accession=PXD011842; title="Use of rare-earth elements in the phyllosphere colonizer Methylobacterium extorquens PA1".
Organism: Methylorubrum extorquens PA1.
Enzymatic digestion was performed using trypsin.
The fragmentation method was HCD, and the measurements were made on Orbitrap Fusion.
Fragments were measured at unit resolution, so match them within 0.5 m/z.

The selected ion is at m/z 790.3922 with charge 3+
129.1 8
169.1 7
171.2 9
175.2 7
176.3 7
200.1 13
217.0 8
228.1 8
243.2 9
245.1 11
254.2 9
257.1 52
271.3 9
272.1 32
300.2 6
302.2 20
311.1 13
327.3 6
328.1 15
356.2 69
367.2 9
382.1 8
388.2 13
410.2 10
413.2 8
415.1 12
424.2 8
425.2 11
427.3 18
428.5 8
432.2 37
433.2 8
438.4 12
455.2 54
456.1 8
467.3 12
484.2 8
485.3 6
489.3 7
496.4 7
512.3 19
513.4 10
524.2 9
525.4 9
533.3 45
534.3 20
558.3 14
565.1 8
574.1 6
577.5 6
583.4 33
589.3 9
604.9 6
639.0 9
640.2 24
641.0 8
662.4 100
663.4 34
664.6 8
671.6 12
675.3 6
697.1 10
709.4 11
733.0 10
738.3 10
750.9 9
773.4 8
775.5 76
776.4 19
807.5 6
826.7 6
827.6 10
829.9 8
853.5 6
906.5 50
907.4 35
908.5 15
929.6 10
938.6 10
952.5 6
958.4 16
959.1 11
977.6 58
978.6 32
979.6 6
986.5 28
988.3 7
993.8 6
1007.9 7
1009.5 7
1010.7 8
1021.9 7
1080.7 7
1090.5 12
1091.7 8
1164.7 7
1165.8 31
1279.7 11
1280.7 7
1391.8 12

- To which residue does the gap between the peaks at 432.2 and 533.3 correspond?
  With a residue mass of 101.0, threonine (T) matches the gap of 101.1.

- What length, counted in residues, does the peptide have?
  Residues: 23.

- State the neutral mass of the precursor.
  That works out to 2368.155 Da: (m/z − 1.00728) × 3.

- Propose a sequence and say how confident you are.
  GAQVVGPVGNVDDALAMIETC(cam)PR, firm

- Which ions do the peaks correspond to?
  129.1: b2, 175.2: y1, 254.2: y2-H2O, 257.1: b3, 272.1: y2, 356.2: b4, 388.2: y6^2, 415.1: y3-NH3, 432.2: y3, 433.2: y3+i, 455.2: b5, 456.1: b5+i, 489.3: y8^2, 512.3: b6, 533.3: y4, 534.3: y4+i, 604.9: b13^2, 639.0: y11^2, 640.2: b14^2, 662.4: y5, 663.4: y5+i, 697.1: b15^2, 775.5: y6, 776.4: y6+i, 906.5: y7, 907.4: y7+i, 929.6: y17^2, 958.4: y18^2, 977.6: y8, 1090.5: y9, 1279.7: b14, 1280.7: b14+i, 1391.8: y12